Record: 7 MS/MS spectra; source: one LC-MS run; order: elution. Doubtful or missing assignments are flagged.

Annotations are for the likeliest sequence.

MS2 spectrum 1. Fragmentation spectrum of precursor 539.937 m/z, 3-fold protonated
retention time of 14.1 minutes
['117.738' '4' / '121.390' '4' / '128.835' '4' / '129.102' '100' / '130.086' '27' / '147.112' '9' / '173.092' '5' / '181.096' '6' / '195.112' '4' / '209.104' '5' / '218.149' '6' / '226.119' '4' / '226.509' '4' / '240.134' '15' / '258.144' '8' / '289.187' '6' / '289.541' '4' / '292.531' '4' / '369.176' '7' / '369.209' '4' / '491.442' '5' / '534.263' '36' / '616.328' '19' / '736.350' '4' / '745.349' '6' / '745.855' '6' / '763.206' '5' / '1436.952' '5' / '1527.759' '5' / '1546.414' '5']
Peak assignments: y1-H2O (129.10) | y1-NH3 (130.09) | y1 (147.11) | y2 (218.15) | b2-H2O (226.12) | y3 (289.19) | precursor-NH3+++ (534.26) | y6 (616.33) | b13++ (736.35)
ID: KDDEKEEKPTEAAK
Confidence: very likely, 90%

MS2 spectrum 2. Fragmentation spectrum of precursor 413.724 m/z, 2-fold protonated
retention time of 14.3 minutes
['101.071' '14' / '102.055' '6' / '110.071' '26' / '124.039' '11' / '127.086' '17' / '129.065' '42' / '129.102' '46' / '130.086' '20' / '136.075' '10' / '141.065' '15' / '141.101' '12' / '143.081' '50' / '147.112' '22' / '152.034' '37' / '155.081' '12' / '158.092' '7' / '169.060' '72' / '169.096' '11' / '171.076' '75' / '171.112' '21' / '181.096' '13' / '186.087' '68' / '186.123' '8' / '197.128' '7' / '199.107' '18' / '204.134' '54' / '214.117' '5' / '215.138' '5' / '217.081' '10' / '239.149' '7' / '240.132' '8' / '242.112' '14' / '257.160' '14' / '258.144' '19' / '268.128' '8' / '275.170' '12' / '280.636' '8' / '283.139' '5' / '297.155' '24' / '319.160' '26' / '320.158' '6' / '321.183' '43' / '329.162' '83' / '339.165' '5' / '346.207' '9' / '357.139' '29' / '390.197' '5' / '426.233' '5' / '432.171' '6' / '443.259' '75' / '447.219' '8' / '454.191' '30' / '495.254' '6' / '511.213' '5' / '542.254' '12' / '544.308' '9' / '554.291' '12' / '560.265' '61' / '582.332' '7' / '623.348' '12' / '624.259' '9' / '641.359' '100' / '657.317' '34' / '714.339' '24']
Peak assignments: imm Q (101.07) | y1-H2O (129.10) | y1-NH3 (130.09) | y1 (147.11) | a2 (158.09) | b2-NH3 (169.06) | b2 (186.09) | y2-H2O (257.16) | y2-NH3 (258.14) | y2 (275.17) | b3 (283.14) | internal-PAQ (297.16) | y6++ (321.18) | y3 (346.21) | y4-NH3 (426.23) | y4 (443.26) | internal-PTPAQ (495.25) | y5 (544.31) | y6-H2O (623.35) | y6 (641.36)
ID: GQPTPAQK
Confidence: very likely, 95%

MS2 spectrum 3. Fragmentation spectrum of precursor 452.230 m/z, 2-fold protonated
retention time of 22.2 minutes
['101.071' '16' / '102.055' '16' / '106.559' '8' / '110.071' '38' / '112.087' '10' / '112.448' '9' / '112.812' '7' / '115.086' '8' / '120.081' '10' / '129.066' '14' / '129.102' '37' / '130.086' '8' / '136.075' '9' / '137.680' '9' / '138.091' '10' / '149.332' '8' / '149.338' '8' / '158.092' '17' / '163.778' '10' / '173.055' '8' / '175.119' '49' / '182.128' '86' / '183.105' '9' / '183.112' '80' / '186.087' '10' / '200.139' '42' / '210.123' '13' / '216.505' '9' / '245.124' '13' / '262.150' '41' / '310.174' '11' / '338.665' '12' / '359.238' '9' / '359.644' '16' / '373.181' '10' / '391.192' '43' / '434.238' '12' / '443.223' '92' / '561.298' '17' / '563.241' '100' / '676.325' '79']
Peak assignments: a1 (101.07) | imm E (102.06) | imm R-NH3 (112.09) | y1-NH3 (158.09) | internal-GD (173.06) | y1 (175.12) | a2 (200.14) | b2-H2O (210.12) | y2-NH3 (245.12) | y2 (262.15) | y6++ (338.67) | y3-H2O (373.18) | y3 (391.19) | precursor-H2O++ (443.22) | y5 (563.24) | y6 (676.33)
ID: QVIGDESR
Confidence: very likely, 90%

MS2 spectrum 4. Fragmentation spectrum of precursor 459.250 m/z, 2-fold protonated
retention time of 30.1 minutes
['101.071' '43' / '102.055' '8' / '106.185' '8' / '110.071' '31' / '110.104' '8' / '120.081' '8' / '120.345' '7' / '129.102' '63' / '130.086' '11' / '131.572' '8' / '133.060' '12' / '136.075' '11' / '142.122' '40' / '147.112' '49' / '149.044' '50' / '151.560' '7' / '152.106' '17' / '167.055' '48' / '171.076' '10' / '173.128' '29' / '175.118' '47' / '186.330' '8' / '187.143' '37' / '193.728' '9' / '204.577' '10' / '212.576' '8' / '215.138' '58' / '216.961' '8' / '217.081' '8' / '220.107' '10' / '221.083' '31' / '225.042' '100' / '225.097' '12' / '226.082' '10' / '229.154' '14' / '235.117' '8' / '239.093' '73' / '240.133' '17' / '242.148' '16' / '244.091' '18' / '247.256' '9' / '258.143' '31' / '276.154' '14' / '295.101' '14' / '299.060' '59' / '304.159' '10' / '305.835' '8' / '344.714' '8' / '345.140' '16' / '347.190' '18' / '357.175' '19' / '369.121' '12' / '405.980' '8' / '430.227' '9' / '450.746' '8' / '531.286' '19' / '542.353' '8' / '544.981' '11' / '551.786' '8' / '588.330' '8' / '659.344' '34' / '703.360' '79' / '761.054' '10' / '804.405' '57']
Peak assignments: imm Q (101.07) | imm E (102.06) | y1-H2O (129.10) | y1-NH3 (130.09) | y1 (147.11) | a2 (187.14) | b2 (215.14) | y2-H2O (258.14) | y2 (276.15) | internal-TDQ (345.14) | y3 (347.19) | internal-DQI (357.18) | y5 (588.33) | y6 (703.36) | y7 (804.41)
ID: LTDQIAEK
Confidence: very likely, 95%

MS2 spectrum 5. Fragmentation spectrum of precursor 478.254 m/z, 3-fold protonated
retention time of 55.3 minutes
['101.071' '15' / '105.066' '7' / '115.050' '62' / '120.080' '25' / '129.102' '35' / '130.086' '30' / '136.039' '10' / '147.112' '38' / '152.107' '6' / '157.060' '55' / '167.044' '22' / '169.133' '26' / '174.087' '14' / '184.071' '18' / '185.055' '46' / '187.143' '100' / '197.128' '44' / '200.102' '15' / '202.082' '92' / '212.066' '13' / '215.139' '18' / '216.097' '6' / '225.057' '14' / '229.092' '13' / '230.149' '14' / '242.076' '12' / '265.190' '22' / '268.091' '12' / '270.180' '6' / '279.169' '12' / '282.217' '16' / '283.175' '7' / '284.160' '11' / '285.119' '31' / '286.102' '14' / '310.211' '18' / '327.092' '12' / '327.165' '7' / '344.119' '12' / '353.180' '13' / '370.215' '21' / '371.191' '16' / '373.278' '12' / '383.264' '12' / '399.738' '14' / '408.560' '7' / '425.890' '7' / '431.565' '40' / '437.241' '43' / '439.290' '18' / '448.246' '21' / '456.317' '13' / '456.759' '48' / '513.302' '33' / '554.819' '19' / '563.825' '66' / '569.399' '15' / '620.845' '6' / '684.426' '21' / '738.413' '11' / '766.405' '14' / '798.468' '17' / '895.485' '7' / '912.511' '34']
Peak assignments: none made
ID: none found

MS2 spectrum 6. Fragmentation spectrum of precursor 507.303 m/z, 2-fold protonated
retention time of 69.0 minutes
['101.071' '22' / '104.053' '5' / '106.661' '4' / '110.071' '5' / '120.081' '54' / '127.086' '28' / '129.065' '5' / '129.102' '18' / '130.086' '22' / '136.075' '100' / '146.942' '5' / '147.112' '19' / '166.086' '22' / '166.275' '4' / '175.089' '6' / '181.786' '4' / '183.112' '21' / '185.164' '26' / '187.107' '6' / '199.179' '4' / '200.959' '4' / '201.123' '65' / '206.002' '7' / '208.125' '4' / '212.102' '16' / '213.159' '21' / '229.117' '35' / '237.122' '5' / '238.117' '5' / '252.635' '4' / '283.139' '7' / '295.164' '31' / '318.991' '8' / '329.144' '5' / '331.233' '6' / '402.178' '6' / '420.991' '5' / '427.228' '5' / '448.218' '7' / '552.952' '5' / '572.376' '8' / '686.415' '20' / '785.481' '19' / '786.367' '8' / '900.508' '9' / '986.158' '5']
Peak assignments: imm Q (101.07) | y1-H2O (129.10) | y1-NH3 (130.09) | y1 (147.11) | a2 (201.12) | b2 (229.12) | internal-DVN (329.14) | y3 (331.23) | internal-NLQA (427.23) | y5 (572.38) | y6 (686.42) | y7 (785.48) | y8 (900.51)
ID: LDVNLQALK
Confidence: near certain, 98%

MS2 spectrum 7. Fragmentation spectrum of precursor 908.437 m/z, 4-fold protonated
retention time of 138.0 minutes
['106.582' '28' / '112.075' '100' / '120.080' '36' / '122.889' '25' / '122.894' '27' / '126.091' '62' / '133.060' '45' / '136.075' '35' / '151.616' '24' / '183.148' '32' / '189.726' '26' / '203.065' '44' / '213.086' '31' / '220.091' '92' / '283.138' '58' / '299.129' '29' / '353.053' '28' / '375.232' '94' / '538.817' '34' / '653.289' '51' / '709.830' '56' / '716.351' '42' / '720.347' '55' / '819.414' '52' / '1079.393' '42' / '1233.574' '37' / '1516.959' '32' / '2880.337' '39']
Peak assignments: none made
ID: unidentified

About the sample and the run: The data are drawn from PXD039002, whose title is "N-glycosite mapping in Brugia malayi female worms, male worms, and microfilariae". Sample from Brugia malayi. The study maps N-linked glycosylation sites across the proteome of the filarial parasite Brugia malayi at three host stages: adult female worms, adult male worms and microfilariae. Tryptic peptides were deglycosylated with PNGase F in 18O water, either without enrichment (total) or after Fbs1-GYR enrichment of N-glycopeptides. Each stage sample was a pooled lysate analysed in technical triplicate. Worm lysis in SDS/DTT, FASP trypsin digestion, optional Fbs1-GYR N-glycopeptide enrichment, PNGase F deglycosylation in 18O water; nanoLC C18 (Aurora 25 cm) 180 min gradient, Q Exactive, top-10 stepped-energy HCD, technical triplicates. Digestion of the proteins employed trypsin. Acquired on Q Exactive with HCD.